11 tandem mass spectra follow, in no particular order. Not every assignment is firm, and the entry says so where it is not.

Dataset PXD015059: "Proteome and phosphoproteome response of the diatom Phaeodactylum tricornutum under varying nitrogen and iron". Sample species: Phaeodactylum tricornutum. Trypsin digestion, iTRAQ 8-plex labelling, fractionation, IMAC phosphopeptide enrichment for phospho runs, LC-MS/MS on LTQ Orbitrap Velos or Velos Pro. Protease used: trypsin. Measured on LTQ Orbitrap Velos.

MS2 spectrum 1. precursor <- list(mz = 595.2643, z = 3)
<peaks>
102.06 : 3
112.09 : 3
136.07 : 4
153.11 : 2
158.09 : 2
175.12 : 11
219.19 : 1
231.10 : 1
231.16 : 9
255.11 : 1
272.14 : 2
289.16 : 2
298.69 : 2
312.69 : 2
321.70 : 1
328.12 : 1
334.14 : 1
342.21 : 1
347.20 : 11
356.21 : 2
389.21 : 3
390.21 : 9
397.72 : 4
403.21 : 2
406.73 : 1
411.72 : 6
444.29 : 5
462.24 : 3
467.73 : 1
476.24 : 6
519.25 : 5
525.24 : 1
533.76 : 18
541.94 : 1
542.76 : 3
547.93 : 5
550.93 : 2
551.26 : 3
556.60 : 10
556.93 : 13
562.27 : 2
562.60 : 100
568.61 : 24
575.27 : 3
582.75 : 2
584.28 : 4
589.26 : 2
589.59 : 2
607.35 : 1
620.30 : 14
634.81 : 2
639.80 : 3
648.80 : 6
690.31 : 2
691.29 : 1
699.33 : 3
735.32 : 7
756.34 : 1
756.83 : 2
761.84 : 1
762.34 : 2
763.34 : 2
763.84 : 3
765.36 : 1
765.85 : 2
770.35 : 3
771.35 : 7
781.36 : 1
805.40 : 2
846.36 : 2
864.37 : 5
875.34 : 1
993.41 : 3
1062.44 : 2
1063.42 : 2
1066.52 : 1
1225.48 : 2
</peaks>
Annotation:
mz,ion
562.60,p-98^3
533.76,b6-98^2
620.30,y5
347.20,b3-98^2
175.12,y1
231.16,b1^2
390.21,y3
735.32,y6
411.72,b4-98^2
648.80,b8-98^2
476.24,b5-98^2
864.37,y7
519.25,y4
584.28,b7-98^2
136.07,Imm-Y
993.41,y8
102.06,Imm-E
112.09,Imm-R-17
699.33,b9-98^2
158.09,y1-17
1062.44,y9-98
846.36,y7-18
272.14,y2-17
582.75,b6^2
589.26,p-18^3
289.16,y2
312.69,b2^2
589.59,p-17^3
756.34,b10-98^2
607.35,b2-17
231.10,int(TE)
Candidate: (+304.21)-RYS(+79.97)EEDTETNR, probability 99%
Modifications: an iTRAQ 8-plex tag on the N-terminus and phosphorylation on S3
Calculated monoisotopic mass: 1782.7728 Da
From protein: C2H2-type domain-containing protein (PTTT1_LOCUS23395, A0A8J9X3M1)
Observed mass: 1782.771 Da

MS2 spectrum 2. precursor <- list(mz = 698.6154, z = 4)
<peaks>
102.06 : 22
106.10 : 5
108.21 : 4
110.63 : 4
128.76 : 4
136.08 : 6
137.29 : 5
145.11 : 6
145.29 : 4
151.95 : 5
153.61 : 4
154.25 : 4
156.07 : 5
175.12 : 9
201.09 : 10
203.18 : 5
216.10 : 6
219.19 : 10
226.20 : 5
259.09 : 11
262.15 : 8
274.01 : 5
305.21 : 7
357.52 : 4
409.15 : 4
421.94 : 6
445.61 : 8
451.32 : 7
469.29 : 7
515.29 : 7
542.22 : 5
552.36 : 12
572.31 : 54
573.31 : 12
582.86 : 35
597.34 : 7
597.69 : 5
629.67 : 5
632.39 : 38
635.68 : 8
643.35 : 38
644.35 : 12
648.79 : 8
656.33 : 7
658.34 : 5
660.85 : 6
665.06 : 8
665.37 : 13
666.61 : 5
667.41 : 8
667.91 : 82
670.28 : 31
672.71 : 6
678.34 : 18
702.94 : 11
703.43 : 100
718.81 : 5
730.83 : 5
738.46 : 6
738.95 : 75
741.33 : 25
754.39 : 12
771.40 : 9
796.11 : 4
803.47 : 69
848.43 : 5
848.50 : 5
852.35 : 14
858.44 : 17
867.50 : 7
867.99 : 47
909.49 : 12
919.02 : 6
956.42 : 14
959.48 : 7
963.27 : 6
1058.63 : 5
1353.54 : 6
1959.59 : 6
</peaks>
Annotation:
mz,ion
703.43,b8^2
667.91,b7^2
738.95,b9^2
803.47,b10^2
572.31,y6-98
867.99,b11^2
643.35,y7-98
632.39,b6^2
582.86,b5^2
670.28,y6
741.33,y7
102.06,Imm-E
858.44,y9-98
956.42,y9
852.35,y8-17
259.09,int(EE)
201.09,int(AE)
175.12,y1
771.40,y8-98
262.15,y2
959.48,y10-98
515.29,y5-98
305.21,intact tag
216.10,int(SQ)
542.22,y4
409.15,int(GAS(+79.97)L)
Candidate: (+304.21)-K(+304.21)AQLDVAAAEETSQAGAS(+79.97)LSR, probability 85%; alternatively (+304.21)-K(+304.21)AQLDVAAAEETSQAGASLS(+79.97)R, probability 15%
Modifications: an iTRAQ 8-plex tag on the N-terminus, an iTRAQ 8-plex tag on K1 and phosphorylation on S18
Calculated monoisotopic mass: 2790.4374 Da
From protein: Uncharacterized protein (PTTT1_LOCUS18687, A0A8J9T1Q0)
Observed mass: 2790.432 Da

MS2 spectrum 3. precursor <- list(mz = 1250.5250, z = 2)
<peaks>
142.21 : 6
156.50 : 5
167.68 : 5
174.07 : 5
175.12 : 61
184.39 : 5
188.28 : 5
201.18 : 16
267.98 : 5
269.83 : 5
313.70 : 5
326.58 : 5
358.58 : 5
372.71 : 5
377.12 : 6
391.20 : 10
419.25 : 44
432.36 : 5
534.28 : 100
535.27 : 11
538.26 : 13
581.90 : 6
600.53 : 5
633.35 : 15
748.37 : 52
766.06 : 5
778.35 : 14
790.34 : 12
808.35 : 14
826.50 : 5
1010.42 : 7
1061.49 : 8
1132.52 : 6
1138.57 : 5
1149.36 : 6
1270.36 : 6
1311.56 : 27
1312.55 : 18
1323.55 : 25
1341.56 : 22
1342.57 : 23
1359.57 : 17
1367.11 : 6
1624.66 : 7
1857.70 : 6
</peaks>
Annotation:
mz,ion
534.28,b2
175.12,y1
748.37,b4
419.25,b1
1342.57,y12-98 M+1
1341.56,y12-98
633.35,b3
808.35,y7-98
538.26,y4
391.20,y3
1061.49,b7
Candidate: (+304.21)-NDVDPTDPTGYDNSS(+79.97)FTDR, probability 65%; alternatively (+304.21)-NDVDPTDPTGYDNS(+79.97)SFTDR, probability 25%
From protein: Uncharacterized protein (PHATRDRAFT_45037, B7FW91)
Observed mass: 2499.035 Da

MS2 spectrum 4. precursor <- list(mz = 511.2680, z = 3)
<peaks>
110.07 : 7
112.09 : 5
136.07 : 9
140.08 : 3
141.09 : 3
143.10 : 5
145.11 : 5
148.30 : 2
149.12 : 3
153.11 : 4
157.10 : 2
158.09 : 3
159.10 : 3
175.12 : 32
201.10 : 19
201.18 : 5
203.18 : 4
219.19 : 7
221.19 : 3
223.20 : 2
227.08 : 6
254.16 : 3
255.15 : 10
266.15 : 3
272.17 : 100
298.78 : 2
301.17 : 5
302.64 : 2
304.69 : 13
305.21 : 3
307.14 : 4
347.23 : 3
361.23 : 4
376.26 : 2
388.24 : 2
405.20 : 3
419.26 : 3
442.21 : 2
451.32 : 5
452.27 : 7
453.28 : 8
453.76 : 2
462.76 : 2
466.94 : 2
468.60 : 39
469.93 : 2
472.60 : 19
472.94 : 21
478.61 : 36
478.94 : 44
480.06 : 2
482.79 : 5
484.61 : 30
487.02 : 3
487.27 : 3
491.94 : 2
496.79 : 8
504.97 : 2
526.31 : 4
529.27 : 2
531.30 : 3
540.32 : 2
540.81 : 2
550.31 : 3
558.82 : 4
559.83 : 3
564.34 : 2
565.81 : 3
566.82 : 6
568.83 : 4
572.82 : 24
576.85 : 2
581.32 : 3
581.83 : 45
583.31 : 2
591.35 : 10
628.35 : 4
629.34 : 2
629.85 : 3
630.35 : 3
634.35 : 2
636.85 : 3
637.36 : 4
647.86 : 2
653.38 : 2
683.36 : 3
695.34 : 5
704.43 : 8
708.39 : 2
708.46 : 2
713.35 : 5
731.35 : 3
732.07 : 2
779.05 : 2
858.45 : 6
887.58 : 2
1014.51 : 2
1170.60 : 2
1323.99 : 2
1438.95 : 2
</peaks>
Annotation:
mz,ion
272.17,y2
581.83,b8-98^2
478.94,p-98^3 M+1
478.61,p-98^3
175.12,y1
304.69,b2^2
591.35,b2-17
255.15,y2-17
496.79,b6^2
704.43,b3-17
453.28,b5^2
452.27,b1
112.09,Imm-R-17
713.35,y7-98
361.23,b3^2
305.21,intact tag
254.16,y2-18
630.35,b9-98^2
158.09,y1-17
531.30,b7-18^2
529.27,y5-98
Candidate: (+304.21)-FRLPSSST(+79.97)PR, probability 90%; alternatively (+304.21)-FRLPSSS(+79.97)TPR, probability 10%
Modifications: an iTRAQ 8-plex tag on the N-terminus and phosphorylation on T8
Calculated monoisotopic mass: 1530.7862 Da
From protein: Uncharacterized protein (PHATRDRAFT_35670, B7FYX9)
Observed mass: 1530.782 Da

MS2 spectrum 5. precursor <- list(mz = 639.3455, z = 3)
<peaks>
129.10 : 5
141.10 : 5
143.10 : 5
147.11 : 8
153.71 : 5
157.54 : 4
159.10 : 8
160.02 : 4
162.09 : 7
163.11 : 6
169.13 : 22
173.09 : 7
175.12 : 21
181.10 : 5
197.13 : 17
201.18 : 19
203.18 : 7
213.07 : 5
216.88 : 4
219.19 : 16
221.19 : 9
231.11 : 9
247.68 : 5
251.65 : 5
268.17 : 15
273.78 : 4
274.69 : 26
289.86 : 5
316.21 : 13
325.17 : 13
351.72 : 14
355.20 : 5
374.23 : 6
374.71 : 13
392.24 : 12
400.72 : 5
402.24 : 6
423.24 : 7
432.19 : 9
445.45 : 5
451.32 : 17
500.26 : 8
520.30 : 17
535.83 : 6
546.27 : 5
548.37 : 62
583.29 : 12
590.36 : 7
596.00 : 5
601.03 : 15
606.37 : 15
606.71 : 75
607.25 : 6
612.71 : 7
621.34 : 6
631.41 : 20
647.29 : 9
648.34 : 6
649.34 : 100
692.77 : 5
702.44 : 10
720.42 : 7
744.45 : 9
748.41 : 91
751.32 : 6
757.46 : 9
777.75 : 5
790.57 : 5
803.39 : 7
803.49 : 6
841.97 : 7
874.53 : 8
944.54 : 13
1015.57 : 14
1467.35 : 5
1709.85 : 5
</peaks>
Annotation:
mz,ion
649.34,b3
748.41,b4
548.37,y2
274.69,y2^2
169.13,int(VP-28)
631.41,y3-98
451.32,y1
197.13,int(VP)
520.30,b2
268.17,int(PVA)
351.72,y4-98^2
1015.57,b7
944.54,b6
316.21,y3-98^2
392.24,b1
702.44,y4-98
874.53,y6-98
423.24,y9^3
535.83,y8-98^2
402.24,y5-98^2
803.49,y5-98
Candidate: (+304.21)-SQEVPVATAT(+79.97)PK(+304.21), probability 99%
Modifications: an iTRAQ 8-plex tag on the N-terminus, phosphorylation on T10 and an iTRAQ 8-plex tag on K12
Calculated monoisotopic mass: 1915.0277 Da
From protein: Uncharacterized protein (PHATRDRAFT_50435, B7GE42)
Observed mass: 1915.015 Da

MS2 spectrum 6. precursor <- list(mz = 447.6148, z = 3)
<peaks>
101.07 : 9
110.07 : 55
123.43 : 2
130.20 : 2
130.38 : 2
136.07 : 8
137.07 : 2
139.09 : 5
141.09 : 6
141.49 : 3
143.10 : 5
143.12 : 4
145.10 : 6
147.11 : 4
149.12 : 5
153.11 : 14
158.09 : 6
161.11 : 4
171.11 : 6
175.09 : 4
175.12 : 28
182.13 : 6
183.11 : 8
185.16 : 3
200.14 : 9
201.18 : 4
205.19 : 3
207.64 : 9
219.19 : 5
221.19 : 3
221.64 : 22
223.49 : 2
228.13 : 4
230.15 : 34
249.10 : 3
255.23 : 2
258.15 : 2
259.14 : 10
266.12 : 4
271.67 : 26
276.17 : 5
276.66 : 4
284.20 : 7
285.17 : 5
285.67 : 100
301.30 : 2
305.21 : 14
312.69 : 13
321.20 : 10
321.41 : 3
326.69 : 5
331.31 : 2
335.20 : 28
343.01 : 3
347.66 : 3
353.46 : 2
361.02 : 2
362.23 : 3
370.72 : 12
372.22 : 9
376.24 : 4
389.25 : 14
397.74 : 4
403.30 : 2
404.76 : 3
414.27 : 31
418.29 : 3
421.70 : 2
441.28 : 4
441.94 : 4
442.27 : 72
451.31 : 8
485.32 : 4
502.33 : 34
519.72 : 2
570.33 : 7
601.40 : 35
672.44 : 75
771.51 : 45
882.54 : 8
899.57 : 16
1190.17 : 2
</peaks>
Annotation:
mz,ion
285.67,b2^2
672.44,y6
442.27,b1
110.07,Imm-H
771.51,y7
601.40,y5
502.33,y4
414.27,a1
175.12,y1
335.20,b3^2
221.64,b1^2
899.57,y8
305.21,intact tag
389.25,y3
370.72,b4^2
259.14,y2-17
101.07,Imm-Q
200.14,int(QV-28)
372.22,y3-17
882.54,y8-17
284.20,int(AVI)
570.33,b2
171.11,int(VA)
158.09,y1-17
276.17,y2
326.69,b3-17^2
441.28,y8-18^2
276.66,b2-18^2
441.94,p-17^3
228.13,int(QV)
258.15,y2-18
Candidate: (+304.21)-HQVAVILTR, probability 99%
Modifications: an iTRAQ 8-plex tag on the N-terminus
Calculated monoisotopic mass: 1339.8243 Da
From protein: Ribosomal protein L46 N-terminal domain-containing protein (PTTT1_LOCUS40900, A0A8J9X747)
Observed mass: 1339.823 Da

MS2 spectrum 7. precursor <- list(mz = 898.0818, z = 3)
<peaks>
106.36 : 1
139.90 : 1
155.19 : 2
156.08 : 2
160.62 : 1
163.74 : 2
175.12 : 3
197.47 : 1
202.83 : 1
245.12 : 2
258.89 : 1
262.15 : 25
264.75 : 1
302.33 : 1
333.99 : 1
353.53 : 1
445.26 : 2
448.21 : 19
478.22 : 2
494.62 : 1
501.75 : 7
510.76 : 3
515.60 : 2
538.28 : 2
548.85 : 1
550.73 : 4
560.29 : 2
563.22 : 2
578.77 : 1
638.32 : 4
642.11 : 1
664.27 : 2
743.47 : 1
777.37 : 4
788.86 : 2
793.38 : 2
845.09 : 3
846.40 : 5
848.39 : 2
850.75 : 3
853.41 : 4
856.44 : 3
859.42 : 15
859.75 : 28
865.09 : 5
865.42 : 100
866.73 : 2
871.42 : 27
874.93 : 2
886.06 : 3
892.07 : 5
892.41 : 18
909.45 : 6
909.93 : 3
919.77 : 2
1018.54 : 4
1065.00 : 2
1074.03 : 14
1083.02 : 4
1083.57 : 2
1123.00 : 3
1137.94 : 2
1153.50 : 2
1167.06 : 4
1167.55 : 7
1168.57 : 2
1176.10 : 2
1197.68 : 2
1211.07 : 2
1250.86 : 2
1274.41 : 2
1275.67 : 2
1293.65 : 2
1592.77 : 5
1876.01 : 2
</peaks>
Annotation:
mz,ion
865.42,p-98^3
262.15,y2
448.21,y4
892.41,p-17^3
1074.03,b17-98^2
501.75,y9-98^2
909.45,b14-98^2
846.40,y8-98
1592.77,b12
892.07,p-18^3
1167.06,b19-98^2
777.37,y7
550.73,y9^2
638.32,b9-18^2
1018.54,b6
175.12,y1
1123.00,b17^2
788.86,y15-98^2
874.93,b13^2
664.27,y6
1293.65,b9
560.29,b7^2
1275.67,b9-18
245.12,y2-17
445.26,b5^2
Candidate: (+304.21)-RVEAEETSSPSDRS(+79.97)LTDGESR, probability 90%
Modifications: an iTRAQ 8-plex tag on the N-terminus and phosphorylation on S14
Calculated monoisotopic mass: 2691.2292 Da
From protein: Polynucleotide adenylyltransferase (PHATRDRAFT_49177, B7G9R1)
Observed mass: 2691.224 Da

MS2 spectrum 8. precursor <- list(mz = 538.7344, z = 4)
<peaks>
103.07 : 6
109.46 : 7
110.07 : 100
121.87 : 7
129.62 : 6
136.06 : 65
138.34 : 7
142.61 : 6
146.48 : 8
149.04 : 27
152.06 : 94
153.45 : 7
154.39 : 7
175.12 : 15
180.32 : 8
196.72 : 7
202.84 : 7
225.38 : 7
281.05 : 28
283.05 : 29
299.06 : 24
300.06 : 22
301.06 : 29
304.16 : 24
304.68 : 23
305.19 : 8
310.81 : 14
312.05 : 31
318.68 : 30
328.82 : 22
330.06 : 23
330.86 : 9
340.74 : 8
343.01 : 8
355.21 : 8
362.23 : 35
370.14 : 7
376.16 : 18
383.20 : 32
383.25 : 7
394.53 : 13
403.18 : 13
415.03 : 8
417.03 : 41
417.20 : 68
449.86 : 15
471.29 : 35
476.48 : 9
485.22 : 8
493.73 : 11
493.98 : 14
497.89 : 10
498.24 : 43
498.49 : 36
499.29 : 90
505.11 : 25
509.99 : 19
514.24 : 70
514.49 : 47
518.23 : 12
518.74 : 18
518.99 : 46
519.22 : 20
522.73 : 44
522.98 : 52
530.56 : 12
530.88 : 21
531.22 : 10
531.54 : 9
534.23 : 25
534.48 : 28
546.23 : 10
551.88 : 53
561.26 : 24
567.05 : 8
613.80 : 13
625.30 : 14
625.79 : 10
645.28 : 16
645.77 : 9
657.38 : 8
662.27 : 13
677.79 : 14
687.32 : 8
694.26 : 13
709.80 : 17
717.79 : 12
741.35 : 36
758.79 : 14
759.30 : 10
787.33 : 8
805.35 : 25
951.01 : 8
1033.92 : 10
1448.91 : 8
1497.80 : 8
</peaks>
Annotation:
mz,ion
110.07,Imm-H
499.29,b2
514.24,p-98^4
551.88,y14^3
522.98,p-64^4 M+1
514.49,p-98^4 M+1
522.73,p-64^4
741.35,y7-64
362.23,b1
471.29,a2
383.20,b4^2
318.68,b3^2
534.48,p-18^4 M+1
534.23,p-18^4
805.35,y7
561.26,y5
304.16,y2
709.80,y13-98^2
645.28,y12-98^2
175.12,y1
449.86,b9^3
625.30,b9-98^2
758.79,y13^2
694.26,y12^2
403.18,y7^2
531.22,b11^3
787.33,y7-18
Candidate: (+304.21)-GHHESGRDS(+79.97)PM(+15.99)GAEER, probability 90%; alternatively (+304.21)-GHHES(+79.97)GRDSPM(+15.99)GAEER, probability 5%
Modifications: an iTRAQ 8-plex tag on the N-terminus, phosphorylation on S9 and oxidation on M11
Calculated monoisotopic mass: 2150.9107 Da
From protein: Uncharacterized protein (PTTT1_LOCUS54551, A0A8J9X7T0)
Observed mass: 2150.908 Da

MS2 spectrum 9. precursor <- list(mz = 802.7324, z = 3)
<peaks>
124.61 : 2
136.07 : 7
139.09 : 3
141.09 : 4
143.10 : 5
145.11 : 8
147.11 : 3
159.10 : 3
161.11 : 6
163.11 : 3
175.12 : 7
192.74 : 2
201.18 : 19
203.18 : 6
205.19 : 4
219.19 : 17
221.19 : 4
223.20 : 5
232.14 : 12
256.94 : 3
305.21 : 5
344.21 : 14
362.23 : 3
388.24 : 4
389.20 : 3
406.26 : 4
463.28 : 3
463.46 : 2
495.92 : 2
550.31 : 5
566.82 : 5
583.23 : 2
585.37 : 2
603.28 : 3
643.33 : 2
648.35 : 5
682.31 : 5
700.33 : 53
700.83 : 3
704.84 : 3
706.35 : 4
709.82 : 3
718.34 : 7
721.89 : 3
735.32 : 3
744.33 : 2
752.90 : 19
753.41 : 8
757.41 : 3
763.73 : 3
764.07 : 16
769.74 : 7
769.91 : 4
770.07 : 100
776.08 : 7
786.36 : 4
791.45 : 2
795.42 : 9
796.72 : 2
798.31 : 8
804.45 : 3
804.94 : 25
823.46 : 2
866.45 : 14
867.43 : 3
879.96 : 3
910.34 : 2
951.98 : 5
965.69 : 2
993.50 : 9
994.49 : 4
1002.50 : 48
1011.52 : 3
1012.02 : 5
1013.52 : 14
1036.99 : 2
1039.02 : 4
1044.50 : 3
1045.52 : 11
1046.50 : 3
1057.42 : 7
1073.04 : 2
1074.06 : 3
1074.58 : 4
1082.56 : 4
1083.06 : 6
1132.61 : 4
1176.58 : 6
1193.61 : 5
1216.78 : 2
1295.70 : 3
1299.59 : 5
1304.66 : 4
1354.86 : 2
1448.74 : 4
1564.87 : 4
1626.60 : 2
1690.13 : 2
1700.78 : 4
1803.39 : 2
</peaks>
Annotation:
mz,ion
770.07,p-98^3
700.33,y7-98
804.94,b10^2
866.45,b7
1013.52,b8
232.14,y2
795.42,b6
798.31,y7
175.12,y1
136.07,Imm-Y
1176.58,b9
648.35,y9-98^2
305.21,intact tag
566.82,y8-98^2
550.31,b3
951.98,y16-98^2
406.26,b1
603.28,y6-98
721.89,y10-98^2
463.28,b2
879.96,y14-98^2
1295.70,y9-98
757.41,y11-98^2
796.72,p-18^3
Candidate: (+304.21)-TGSSSAAFYK(+304.21)PSSQS(+79.97)GR, probability 45%; alternatively (+304.21)-TGSSSAAFYK(+304.21)PSS(+79.97)QSGR, probability 30%; alternatively (+304.21)-TGSSSAAFYK(+304.21)PS(+79.97)SQSGR, probability 20%
From protein: Ankyrin repeat protein (PHATRDRAFT_42720, B7FPA9)
Observed mass: 2405.175 Da

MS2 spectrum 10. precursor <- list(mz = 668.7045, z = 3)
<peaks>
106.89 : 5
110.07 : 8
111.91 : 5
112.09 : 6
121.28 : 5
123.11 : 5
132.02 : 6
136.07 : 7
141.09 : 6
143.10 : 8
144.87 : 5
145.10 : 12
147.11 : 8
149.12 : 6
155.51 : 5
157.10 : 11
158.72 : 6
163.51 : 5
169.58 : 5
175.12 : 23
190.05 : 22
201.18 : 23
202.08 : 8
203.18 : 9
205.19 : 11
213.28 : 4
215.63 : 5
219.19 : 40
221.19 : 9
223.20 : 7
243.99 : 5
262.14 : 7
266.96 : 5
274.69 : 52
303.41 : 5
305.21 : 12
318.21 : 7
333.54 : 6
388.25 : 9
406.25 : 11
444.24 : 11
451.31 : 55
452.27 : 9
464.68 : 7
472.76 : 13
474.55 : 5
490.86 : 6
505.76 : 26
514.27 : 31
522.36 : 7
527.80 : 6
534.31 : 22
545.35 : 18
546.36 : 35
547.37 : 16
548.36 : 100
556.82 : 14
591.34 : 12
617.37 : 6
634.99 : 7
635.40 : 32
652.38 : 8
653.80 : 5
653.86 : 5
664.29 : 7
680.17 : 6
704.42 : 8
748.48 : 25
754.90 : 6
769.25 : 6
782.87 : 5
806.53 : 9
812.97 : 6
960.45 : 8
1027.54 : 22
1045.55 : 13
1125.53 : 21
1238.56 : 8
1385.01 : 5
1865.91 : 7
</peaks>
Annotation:
mz,ion
548.36,y2
451.31,y1
274.69,y2^2
635.40,y3
748.48,y4
534.31,b2
1125.53,b8-18
1045.55,b8-98
305.21,intact tag
591.34,b3
406.25,b1
704.42,b4
318.21,y3^2
Candidate: (+304.21)-TQGLS(+79.97)NGTILSPK(+304.21), probability 99%
Modifications: an iTRAQ 8-plex tag on the N-terminus, phosphorylation on S5 and an iTRAQ 8-plex tag on K13
Calculated monoisotopic mass: 2003.0914 Da
From protein: Uncharacterized protein (PHATRDRAFT_45037, B7FW91)
Observed mass: 2003.092 Da

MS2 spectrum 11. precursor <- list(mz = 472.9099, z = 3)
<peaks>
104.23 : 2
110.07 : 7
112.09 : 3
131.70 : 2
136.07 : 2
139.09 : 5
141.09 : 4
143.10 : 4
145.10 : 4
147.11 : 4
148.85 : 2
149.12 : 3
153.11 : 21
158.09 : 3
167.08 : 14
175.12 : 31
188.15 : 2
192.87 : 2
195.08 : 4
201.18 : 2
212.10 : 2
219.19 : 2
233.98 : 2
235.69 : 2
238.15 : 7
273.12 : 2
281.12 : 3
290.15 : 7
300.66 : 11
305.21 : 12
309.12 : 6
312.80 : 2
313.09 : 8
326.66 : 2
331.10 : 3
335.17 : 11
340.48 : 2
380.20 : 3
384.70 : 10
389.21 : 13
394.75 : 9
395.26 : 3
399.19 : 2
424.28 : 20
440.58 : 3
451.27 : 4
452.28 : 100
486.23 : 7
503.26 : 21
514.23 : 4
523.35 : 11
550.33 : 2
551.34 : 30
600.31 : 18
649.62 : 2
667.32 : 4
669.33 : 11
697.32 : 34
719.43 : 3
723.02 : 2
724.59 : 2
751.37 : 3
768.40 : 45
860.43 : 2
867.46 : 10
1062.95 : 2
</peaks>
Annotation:
mz,ion
452.28,b1
768.40,y7-98
175.12,y1
551.34,b2
503.26,y4
424.28,a1
600.31,y5
389.21,y3
305.21,intact tag
335.17,y6-98^2
669.33,y6-98
300.66,y5^2
523.35,a2
384.70,y7-98^2
867.46,y8-98
486.23,y4-17
290.15,y2
719.43,b4-98
112.09,Imm-R-17
158.09,y1-17
273.12,y2-17
Candidate: (+304.21)-FVVS(+79.97)PNVDR, probability 99%
Modifications: an iTRAQ 8-plex tag on the N-terminus and phosphorylation on S4
Calculated monoisotopic mass: 1415.7117 Da
From protein: Uncharacterized protein (PTTT1_LOCUS11154, A0A8J9SYL6)
Observed mass: 1415.708 Da